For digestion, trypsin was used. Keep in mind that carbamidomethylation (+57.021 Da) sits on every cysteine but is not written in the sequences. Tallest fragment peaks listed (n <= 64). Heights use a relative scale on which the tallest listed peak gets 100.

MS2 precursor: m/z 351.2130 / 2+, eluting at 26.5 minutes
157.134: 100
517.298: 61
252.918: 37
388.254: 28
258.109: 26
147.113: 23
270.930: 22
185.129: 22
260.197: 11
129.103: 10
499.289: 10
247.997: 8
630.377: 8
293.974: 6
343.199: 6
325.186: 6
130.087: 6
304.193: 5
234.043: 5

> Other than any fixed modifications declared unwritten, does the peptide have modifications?
No modifications to list.

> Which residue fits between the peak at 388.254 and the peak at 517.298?
Peak-to-peak difference 129.044; matches glutamate (E), residue mass 129.043.

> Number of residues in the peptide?
Length: 7 residues.

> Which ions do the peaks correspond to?
147.113 is y1 +K, 260.197 is y2 +L, 388.254 is y4 +GA, 517.298 is y5 +E, 630.377 is y6 +L, 185.129 is b2 +AL, 129.103 is y1-H2O, 130.087 is y1-NH3, 499.289 is y5-H2O, 157.134 is a2, 258.109 is EGA internal

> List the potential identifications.
ALEGALK
Confidence in the match: 98%

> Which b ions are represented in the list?
b2.

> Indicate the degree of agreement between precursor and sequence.
From the calculated m/z, 351.2132, an error of -0.7 ppm follows.